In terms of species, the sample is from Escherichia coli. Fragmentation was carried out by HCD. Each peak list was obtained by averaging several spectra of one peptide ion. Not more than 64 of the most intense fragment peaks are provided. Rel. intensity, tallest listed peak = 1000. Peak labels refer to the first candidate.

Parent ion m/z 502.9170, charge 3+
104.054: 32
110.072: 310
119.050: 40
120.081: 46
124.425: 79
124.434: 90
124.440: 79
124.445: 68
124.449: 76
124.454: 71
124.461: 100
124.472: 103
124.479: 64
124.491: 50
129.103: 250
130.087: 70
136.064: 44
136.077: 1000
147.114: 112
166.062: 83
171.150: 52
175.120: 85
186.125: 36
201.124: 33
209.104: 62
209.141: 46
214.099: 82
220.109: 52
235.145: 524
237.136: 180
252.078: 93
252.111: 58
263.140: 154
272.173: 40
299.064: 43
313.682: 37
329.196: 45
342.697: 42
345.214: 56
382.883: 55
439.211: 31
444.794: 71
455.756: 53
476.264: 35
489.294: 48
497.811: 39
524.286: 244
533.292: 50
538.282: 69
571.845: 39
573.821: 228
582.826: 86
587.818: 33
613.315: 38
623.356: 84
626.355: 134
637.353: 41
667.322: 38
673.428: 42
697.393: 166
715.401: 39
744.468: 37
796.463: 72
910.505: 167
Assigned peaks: y1 +K (147.114), y6 (715.401), y9++ +HNV (533.292), y10++ +V (582.826), y1-H2O (129.103), y1-NH3 (130.087), y2-H2O (186.125), y4-H2O (489.294), immonium H (110.072), immonium F (120.081), immonium Y (136.077)
Candidates:
1) Y[+79.9663]VVHNVAHRFGK (probable)
Elemental formula: C66H100N21O18P; Calculated mass: 1505.7293 Da; Matched intensity: 32%; Cleavages seen: 4 of 11